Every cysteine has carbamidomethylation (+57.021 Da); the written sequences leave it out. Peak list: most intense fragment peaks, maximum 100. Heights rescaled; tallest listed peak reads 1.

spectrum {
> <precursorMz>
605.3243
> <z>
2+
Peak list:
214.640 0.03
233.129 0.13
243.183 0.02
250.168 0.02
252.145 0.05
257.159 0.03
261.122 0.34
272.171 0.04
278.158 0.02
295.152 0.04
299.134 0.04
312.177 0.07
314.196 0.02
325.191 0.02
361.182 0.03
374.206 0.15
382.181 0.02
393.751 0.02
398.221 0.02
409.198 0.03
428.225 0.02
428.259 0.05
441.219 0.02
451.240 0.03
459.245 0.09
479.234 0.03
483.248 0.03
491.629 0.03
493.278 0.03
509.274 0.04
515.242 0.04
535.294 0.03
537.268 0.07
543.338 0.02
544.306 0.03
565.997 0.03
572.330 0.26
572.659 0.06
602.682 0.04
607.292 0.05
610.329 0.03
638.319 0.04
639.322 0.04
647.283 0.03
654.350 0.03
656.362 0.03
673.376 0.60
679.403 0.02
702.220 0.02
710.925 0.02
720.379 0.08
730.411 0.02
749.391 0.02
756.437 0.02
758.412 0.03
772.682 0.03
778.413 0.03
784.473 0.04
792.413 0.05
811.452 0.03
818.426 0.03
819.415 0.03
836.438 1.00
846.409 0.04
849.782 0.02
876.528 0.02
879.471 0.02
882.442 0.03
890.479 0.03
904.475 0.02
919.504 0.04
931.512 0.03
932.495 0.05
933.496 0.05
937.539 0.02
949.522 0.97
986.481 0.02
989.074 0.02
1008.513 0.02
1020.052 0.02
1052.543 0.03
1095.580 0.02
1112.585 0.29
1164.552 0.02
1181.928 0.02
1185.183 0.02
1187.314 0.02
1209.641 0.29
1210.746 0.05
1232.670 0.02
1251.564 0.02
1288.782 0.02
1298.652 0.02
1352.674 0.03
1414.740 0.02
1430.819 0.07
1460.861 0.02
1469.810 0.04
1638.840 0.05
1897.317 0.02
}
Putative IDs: {"PYLYTLFHR": 0.99}
PTMs: none | Theoretical neutral mass: 1208.6342 Da | Mass error: -0.2 ppm | Share of listed intensity explained: 67% | Neutral mass: 1208.634 Da | Order not shown by the fragments: H8-R9
Interpreted peaks: y2 (312.177), y3 (459.245), y4 (572.330), y5 (673.376), y6 (836.438), y7 (949.522), y8 (1112.585), b2 (261.122), b3 (374.206), b4 (537.268), b5 (638.319), y2-NH3 (295.152), y4-NH3++ (278.158), y6-H2O (818.426), y6-NH3 (819.415), y7-H2O (931.512), y7-NH3 (932.495), a2 (233.129), a4 (509.274), precursor (1209.641), y7-NH3 13C (933.496)

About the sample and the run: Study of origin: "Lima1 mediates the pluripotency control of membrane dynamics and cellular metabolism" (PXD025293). The biological source of the sample is Mus musculus. Digested with trypsin. Recorded on timsTOF Pro. The peak lists were processed by MaxQuant, which moves fragments of known charge to their 1+ m/z.